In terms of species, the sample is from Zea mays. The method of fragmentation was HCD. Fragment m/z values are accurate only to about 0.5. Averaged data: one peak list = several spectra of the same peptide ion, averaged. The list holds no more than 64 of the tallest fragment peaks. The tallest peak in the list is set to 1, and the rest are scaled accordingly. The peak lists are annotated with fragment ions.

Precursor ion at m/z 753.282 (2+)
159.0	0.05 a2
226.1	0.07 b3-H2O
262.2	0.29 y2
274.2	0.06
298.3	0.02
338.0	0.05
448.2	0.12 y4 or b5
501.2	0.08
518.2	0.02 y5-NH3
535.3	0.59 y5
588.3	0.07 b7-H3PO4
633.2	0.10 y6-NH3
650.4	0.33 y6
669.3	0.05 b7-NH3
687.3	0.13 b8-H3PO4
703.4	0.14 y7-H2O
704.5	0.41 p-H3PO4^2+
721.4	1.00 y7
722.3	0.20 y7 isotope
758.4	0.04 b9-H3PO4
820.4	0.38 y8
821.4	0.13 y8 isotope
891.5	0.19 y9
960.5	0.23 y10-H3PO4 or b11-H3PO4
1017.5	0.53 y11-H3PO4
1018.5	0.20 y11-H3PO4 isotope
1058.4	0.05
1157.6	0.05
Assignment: GEGM(+15.99)GS(+79.97)AVADSGESR, probability 0.99
Modified residues: oxidation on M4 and phosphorylation on S6 | Elemental formula: C53H89N18O29PS